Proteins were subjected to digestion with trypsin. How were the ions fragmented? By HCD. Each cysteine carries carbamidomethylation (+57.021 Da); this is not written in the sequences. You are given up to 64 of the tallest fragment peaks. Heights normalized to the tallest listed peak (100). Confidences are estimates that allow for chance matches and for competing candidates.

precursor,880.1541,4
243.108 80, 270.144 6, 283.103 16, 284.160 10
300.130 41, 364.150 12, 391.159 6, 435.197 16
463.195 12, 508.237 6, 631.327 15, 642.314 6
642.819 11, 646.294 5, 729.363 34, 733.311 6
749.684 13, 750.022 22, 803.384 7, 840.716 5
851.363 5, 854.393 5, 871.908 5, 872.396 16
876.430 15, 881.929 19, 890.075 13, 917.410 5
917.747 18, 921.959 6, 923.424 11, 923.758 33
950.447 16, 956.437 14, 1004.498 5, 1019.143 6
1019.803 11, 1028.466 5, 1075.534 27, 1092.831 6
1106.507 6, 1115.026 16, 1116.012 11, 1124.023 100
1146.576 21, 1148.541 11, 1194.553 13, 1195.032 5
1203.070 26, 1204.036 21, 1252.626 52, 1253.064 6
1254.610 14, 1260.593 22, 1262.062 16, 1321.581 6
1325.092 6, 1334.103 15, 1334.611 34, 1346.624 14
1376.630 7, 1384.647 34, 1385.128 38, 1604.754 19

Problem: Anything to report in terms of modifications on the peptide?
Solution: No modifications to list.

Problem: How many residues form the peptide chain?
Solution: Its length is 32 residues.

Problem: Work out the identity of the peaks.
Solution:
1124.023,y20^2+
243.108,b2
300.130,b3
1384.647,y25^2+
1334.611,y24^2+ isotope
729.363,y6
923.758,y25^3+ isotope
1075.534,y9
1203.070,y22^2+
1260.593,y23^2+
750.022,y20^3+ isotope
1146.576,y10
1604.754,y14
283.103,b3-NH3
1115.026,y20-H2O^2+
435.197,a4
950.447,y17^2+
876.430,y7
1334.103,y24^2+
956.437,y26^3+
1194.553,y22-NH3^2+
749.684,y20^3+
463.195,b4
364.150,int TFD
923.424,y25^3+
921.959,y16^2+
642.314,y11^2+
1019.143,y28^3+
733.311,b7-NH3
1321.581,b25^2+
1325.092,y24-H2O^2+
1004.498,y8
840.716,y23^3+

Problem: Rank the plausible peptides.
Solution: NQGYSTVTFDGTPSYGHTPSHHAAQFPNHSFK [99%]

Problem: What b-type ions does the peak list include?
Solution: b2, b3, b4 and b25.

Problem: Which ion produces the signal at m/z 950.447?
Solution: Peak m/z 950.447 -> y17^2+: the last 17 residues (GHTPSHHAAQFPNHSFK), charge 2+.

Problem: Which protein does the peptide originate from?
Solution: Wilms tumor protein (WT1, P19544), residues 146 to 177.

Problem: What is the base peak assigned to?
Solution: What appears at m/z 1124.023 is y20^2+, namely the last 20 residues (PSYGHTPSHHAAQFPNHSFK), charge 2+.